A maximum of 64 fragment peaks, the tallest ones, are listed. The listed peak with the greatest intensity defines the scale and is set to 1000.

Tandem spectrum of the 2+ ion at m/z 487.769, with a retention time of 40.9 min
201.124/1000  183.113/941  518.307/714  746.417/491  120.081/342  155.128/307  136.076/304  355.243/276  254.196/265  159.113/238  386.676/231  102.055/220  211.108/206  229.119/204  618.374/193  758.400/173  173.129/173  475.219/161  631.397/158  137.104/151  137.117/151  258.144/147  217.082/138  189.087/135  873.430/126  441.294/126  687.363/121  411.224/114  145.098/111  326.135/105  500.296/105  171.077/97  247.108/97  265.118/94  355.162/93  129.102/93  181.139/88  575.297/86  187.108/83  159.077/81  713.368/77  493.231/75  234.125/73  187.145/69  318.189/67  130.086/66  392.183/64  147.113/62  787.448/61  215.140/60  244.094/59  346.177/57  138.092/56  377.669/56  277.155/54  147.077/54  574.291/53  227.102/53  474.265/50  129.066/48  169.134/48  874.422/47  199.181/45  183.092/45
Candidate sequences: {"EVDIYTVK[Label:13C(6)15N(2)]": "99%"}
Chemical formula: C38[13C]6H71N7[15N]2O15
Calculated mass: 973.5212 Da
Matched intensity: 47%
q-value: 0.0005
Observed mass: 973.523 Da
Order not shown by the fragments: E1-V2
Ions assigned: {"102.055": "a1", "136.076": "Y immonium", "137.117": "y1-H2O", "155.128": "y1", "201.124": "a2", "211.108": "b2-H2O", "229.119": "b2", "247.108": "internal YT-H2O", "254.196": "y2", "265.118": "internal YT", "277.155": "internal IY", "326.135": "b3-H2O", "355.243": "y3", "392.183": "internal DIY", "493.231": "internal DIYT", "500.296": "y4-H2O", "518.307": "y4", "631.397": "y5", "746.417": "y6"}

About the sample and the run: This sample is of Homo sapiens origin. Recorded for this sample: strain: HAP1; material: cells; dose: 5 µM; time: 4 hours; extract: diGly (ubiquitin remnant) peptide enrichment. Proteolytic enzyme: trypsin. Instrument: Q Exactive Plus, HCD.